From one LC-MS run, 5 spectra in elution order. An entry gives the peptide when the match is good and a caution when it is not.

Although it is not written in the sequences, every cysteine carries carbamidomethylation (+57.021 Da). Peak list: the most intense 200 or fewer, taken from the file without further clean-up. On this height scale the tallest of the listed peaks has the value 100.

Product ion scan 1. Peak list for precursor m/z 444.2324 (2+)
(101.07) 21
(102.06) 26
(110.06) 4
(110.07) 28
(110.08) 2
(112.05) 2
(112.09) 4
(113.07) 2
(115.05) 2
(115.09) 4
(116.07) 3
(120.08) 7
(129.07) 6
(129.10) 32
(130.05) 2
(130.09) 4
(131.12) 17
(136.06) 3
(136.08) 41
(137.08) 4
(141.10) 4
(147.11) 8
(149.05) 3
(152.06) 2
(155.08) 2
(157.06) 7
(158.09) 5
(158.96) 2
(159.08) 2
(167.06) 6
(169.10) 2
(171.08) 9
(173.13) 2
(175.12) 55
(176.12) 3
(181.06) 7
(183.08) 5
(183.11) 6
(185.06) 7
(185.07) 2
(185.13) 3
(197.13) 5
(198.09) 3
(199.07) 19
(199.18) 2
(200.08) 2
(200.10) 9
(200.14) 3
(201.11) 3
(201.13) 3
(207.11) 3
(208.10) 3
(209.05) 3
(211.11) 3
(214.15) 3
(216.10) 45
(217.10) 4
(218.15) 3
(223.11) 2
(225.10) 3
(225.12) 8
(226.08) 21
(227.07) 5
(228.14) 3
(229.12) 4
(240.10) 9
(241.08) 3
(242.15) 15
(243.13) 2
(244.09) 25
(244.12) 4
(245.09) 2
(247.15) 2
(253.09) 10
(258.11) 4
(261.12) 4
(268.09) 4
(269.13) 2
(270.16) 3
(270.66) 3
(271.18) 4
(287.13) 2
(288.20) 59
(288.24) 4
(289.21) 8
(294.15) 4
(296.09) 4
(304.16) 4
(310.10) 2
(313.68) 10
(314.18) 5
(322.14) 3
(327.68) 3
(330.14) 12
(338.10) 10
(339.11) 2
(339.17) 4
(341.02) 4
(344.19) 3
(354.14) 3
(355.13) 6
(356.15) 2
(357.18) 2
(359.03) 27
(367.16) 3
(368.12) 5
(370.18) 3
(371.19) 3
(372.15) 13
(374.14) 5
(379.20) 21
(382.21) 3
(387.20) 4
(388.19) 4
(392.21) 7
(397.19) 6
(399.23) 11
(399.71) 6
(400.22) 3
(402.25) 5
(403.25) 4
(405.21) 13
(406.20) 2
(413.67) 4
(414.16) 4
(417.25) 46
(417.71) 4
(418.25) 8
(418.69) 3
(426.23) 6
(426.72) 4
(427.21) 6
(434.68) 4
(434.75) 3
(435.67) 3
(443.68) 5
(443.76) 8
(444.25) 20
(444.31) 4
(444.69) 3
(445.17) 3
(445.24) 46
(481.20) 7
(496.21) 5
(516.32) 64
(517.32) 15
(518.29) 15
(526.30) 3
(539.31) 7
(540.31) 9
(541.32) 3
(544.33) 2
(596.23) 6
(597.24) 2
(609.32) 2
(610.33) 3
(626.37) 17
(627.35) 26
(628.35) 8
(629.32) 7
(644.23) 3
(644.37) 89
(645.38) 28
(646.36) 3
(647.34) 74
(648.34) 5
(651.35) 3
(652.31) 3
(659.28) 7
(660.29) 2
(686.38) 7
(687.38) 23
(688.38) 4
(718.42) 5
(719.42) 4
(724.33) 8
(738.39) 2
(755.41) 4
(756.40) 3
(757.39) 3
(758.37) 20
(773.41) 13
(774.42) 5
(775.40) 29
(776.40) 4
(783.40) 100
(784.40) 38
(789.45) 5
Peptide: NEQVEIR
P(correct): 0.95
Chemical formula: C36H62N12O14; Matched intensity: 37%; Order not shown by the fragments: none
Peak annotations: 175.12 = y1; 288.20 = y2; 417.25 = y3; 516.32 = y4; 644.37 = y5; 773.41 = y6; 244.09 = b2; 372.15 = b3; 158.09 = y1-NH3; 271.18 = y2-NH3; 399.23 = y3-H2O; 626.37 = y5-H2O; 627.35 = y5-NH3; 313.68 = y5-H2O++; 314.18 = y5-NH3++; 755.41 = y6-H2O; 226.08 = b2-H2O; 227.07 = b2-NH3; 354.14 = b3-H2O; 355.13 = b3-NH3; 216.10 = a2; 339.17 = internal EQV-H2O; 357.18 = internal EQV; 101.07 = immonium Q; 102.06 = immonium E; 112.09 = immonium R-NH3; 176.12 = y1 isotope; 217.10 = a2 isotope; 245.09 = b2 isotope; 289.21 = y2 isotope; 418.25 = y3 isotope; 517.32 = y4 isotope; 628.35 = y5-NH3 isotope; 645.38 = y5 isotope; 756.40 = y6-H2O isotope; 774.42 = y6 isotope

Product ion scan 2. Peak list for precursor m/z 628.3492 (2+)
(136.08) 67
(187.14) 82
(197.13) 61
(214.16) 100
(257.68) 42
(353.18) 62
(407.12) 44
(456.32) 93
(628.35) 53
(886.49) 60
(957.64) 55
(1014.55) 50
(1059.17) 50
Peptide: QLQAETEPIVK
P(correct): 0.90
Chemical formula: C55H94N14O19; Matched intensity: 51%; Organism: Homo sapiens; Order not shown by the fragments: Q1-L2, A4-E7, P8-K11
Peak annotations: 456.32 = y4; 886.49 = y8; 1014.55 = y9; 353.18 = b3-NH3; 214.16 = a2; 628.35 = precursor++

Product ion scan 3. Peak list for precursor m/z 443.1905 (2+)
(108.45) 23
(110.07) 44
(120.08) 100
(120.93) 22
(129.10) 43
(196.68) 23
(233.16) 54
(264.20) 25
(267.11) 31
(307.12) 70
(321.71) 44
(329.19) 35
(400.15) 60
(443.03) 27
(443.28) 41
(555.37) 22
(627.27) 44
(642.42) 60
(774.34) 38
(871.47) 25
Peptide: unassigned

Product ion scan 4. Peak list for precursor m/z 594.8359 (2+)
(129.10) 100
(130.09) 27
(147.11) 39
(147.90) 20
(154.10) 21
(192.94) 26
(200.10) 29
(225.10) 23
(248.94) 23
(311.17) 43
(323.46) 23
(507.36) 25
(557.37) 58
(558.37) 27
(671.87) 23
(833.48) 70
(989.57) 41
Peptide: QAGVFEPTIVK
P(correct): 0.90
Chemical formula: C55H89N13O16; Matched intensity: 59%; Organism: Homo sapiens; Order not shown by the fragments: Q1-A2, G3-V4, F5-E6, P7-V10
Peak annotations: 147.11 = y1; 557.37 = y5; 833.48 = y7; 989.57 = y9; 200.10 = b2; 129.10 = y1-H2O; 130.09 = y1-NH3

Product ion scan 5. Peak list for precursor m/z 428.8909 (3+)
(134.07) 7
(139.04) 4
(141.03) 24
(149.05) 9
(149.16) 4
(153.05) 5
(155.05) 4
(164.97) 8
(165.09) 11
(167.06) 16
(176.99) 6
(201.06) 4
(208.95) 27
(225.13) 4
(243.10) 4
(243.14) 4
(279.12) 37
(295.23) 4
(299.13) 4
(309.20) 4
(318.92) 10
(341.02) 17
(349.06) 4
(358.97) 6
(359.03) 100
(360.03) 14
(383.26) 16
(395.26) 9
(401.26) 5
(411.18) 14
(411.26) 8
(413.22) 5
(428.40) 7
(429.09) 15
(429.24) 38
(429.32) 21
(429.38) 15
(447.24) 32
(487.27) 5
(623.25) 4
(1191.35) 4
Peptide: unknown

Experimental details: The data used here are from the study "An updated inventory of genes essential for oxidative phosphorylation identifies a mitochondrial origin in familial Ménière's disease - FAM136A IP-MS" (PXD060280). Origin (species): Homo sapiens. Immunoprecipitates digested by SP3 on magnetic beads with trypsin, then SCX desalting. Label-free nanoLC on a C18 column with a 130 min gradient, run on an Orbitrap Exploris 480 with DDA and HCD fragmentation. The protein sample was treated with trypsin for digestion. The mass spectrometer used was Orbitrap Exploris 480, with HCD as the fragmentation method.